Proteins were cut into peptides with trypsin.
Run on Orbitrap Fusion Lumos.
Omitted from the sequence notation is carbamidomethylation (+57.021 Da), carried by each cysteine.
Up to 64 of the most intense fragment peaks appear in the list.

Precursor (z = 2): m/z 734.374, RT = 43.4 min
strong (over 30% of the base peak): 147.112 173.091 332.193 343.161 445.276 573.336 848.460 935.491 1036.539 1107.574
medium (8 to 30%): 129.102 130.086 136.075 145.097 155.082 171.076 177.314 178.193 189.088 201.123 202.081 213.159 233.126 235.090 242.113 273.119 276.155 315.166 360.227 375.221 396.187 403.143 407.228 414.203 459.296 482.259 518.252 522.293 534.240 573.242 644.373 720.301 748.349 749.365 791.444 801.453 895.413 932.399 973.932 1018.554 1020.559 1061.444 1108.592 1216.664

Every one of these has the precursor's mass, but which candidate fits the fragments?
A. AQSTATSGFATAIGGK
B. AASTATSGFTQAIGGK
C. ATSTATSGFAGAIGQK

C - ATSTATSGFAGAIGQK.

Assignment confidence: 0.99
Fragment matches: 129.10: y1-H2O, 130.09: y1-NH3, 145.10: a2, 147.11: y1, 155.08: b2-H2O, 171.08: internal TS-H2O, 173.09: b2, 189.09: internal TS, 242.11: b3-H2O, 315.17: y3-NH3, 332.19: y3, 343.16: b4-H2O, 445.28: y4, 573.34: y6, 644.37: y7, 791.44: y8, 848.46: y9, 895.41: b10, 935.49: y10, 1036.54: y11, 1107.57: y12
Likely interfering peptide: SNAYHFPDEPYK/2 at m/z 734.33, with 202.08: b2, 273.12: b3, 407.23: y3, 573.24: b5, 748.35: y6